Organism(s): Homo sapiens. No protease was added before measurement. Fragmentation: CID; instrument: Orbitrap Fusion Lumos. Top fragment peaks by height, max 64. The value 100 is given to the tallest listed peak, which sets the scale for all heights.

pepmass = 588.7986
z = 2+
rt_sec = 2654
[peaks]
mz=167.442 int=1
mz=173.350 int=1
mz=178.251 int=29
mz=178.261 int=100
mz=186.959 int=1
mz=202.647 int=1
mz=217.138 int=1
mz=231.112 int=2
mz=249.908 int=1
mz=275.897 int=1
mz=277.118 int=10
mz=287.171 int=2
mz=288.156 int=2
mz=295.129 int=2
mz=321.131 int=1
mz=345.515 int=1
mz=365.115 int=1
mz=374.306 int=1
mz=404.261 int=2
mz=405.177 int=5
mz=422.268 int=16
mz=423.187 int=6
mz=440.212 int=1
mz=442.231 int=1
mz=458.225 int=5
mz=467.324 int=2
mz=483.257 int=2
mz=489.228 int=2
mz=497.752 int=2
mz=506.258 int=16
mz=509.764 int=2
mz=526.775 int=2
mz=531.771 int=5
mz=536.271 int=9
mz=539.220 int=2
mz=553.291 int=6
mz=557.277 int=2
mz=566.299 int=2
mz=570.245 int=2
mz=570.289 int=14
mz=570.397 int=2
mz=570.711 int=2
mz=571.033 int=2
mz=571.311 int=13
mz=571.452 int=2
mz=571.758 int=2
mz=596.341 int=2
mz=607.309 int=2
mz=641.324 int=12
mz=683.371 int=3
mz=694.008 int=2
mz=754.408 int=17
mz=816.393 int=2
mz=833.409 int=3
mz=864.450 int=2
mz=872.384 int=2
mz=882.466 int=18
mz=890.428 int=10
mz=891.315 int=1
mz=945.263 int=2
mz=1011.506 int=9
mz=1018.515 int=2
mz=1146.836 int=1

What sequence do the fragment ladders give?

The precursor is at m/z 588.7986, its charge is 2+, and its neutral mass is 1175.583 Da.

Here is the y series, read from the C-terminus and starting from water plus a proton (19.018):
y2 295.129: +276.111 = a gap, perhaps E + F
y3 423.187: +128.058 = Q
y4 536.271: +113.084 = L/I
y5 607.309: +71.038 = A
y7 833.409: +226.100 = a gap, perhaps E + P
y8 890.428: +57.019 = G
y9 1018.515: +128.087 = K
Final y -> MH+: 158.07 = a gap, perhaps A + S, or G + T

Stepping through the b ions from the N-terminus, beginning from a proton (1.007):
b? 287.171: +286.164 = a gap (residues unknown)
b? 570.289: +283.118 = a gap, perhaps P + W
b? 641.324: +71.035 = A
b? 754.408: +113.084 = L/I
b? 882.466: +128.058 = Q
b? 1011.506: +129.040 = E
The last b ion falls 147.07 short of MH+ minus water, which corresponds to F

These singly charged ions give only part of the sequence: [158.07]KG[226.100]ALQEF. Each L may be isoleucine.

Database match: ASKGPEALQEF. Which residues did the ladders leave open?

158.07 = AS (calculated 158.069)
226.100 = PE (calculated 226.095)
Its calculated mass is 1175.582 Da, and the precursor gives 1175.583.

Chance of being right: 0.99
Peak annotations: y2-H2O+ = 277.118; b3+ = 287.171; y2+ = 295.129; y3-H2O+ = 405.177; y3+ = 423.187; int. EALQ = 442.231; b10++ = 506.258; y9++ = 509.764; y4+ = 536.271; b6+ = 570.289; y5+ = 607.309; b7+ = 641.324; b8+ = 754.408; y7+ = 833.409; b9-H2O+ = 864.450; b9+ = 882.466; y8+ = 890.428; b10+ = 1011.506; y9+ = 1018.515